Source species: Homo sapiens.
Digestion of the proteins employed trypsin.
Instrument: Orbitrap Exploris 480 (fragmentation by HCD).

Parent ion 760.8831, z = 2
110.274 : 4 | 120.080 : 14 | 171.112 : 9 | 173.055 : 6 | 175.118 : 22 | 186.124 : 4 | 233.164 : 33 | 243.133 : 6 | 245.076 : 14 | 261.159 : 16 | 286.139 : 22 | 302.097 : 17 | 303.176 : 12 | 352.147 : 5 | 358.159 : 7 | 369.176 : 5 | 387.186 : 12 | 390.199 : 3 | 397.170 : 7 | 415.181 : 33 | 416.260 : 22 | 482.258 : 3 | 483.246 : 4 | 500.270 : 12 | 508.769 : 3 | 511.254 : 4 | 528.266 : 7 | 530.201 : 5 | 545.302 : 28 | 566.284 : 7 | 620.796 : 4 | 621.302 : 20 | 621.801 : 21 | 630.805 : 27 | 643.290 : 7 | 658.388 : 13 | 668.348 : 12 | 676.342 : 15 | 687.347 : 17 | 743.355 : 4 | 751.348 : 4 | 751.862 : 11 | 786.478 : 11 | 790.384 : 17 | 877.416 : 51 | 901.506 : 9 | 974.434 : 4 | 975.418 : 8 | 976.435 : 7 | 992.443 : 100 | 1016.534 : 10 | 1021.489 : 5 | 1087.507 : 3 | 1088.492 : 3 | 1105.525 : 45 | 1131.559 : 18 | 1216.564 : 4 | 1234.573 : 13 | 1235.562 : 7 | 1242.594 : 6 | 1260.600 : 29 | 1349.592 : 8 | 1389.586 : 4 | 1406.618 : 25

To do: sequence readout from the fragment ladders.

The precursor m/z of 760.8831 at charge 2+ translates to a neutral mass of 1519.752 Da.

For the y series, read from the C-terminus and start from water plus a proton (19.018):
y1 175.118: +156.100 = R
y3 416.260: +241.142 = a gap (could be L/I + Q, in either order)
y4 545.302: +129.042 = E
y5 658.388: +113.086 = L/I
y6 786.478: +128.090 = K
y7 901.506: +115.028 = D
y8 1016.534: +115.028 = D
y9 1131.559: +115.025 = D
y10 1260.600: +129.041 = E
Beyond the last y ion, up to the whole peptide (MH+): 260.16 = a gap (could be F + L/I, in either order)

Reading from the N-terminal end, the b series starts at a proton (1.007):
b2 261.159: +260.152 = a gap (could be F + L/I, in either order)
b3 390.199: +129.040 = E

These singly charged ions give only part of the sequence: (260.152 Da)EDDDKLE(241.142 Da)R. Leu and Ile weigh the same, so both are written L.

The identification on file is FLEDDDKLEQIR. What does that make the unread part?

- FL: calculated 260.152, observed 260.152
- QI: calculated 241.143, observed 241.142
Total: 1519.752 Da calculated, 1519.752 Da from the precursor.

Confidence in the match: 0.99
Peak assignments:
120.08	immonium F
175.12	y1
233.16	a2
243.13	int. LE
245.08	int. ED
261.16	b2
358.16	int. LED
390.20	b3
416.26	y3
508.77	y8(2+)
545.30	y4
566.28	y9(2+)
621.80	y10-H2O(2+)
630.81	y10(2+)
658.39	y5
687.35	y11(2+)
786.48	y6
901.51	y7
1016.53	y8
1131.56	y9
1242.59	y10-H2O
1260.60	y10